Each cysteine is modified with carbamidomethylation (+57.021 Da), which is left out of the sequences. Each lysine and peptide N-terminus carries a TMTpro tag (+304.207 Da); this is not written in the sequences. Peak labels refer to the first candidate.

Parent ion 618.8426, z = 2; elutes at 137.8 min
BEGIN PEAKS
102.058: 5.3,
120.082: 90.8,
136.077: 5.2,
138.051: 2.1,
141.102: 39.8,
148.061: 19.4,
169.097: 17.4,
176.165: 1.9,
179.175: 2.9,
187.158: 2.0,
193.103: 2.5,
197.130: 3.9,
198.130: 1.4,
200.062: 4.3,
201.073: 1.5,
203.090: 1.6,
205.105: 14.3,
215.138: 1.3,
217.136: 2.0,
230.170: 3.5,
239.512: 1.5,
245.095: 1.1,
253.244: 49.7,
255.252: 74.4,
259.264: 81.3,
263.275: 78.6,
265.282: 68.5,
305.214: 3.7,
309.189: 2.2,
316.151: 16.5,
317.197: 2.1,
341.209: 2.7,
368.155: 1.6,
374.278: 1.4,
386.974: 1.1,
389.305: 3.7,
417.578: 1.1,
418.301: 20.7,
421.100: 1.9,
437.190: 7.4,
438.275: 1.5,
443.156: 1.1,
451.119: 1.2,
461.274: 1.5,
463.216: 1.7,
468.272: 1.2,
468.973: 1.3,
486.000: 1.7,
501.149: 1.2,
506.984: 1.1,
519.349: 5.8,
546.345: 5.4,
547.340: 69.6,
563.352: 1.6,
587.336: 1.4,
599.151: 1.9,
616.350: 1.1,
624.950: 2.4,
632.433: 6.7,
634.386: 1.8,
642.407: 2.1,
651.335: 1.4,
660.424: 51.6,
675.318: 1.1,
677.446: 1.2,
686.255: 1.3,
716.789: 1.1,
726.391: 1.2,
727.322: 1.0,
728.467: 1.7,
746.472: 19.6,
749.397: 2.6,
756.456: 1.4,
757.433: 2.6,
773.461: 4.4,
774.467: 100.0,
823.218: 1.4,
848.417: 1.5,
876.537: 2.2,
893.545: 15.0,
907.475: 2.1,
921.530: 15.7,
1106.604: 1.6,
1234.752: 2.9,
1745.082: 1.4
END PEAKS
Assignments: 148.061 is y1 +E, 316.151 is y3 +PA, 463.216 is y4 +F, 418.301 is b1 +I, 547.340 is b2 +E, 660.424 is b3 +I, 774.467 is b4 +N, 921.530 is b5 +F, 642.407 is b3-H2O, 756.456 is b4-H2O, 757.433 is b4-NH3, 519.349 is a2, 632.433 is a3, 746.472 is a4, 893.545 is a5, 141.102 is int(PA-CO), 169.097 is int(PA), 120.082 is immonium F, 305.214 is cleaved tag
Peptide call: IEINFPAE (95%)
Precursor mass error: -1.3 ppm; Matched intensity: 50%; Specificity: one end was not made by the enzyme; Residues the ladder does not order: P6-A7

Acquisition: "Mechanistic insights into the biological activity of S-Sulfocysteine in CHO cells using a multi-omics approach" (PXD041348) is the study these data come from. Organism of origin: Cricetulus griseus. Conditions of this sample: run type: fraction series; strain: CHO-K1 GS; material: cells; extract: tryptic peptides, high pH reversed-phase fraction; fraction: fraction 2. The digesting enzyme was trypsin. Source instrument: timsTOF Pro.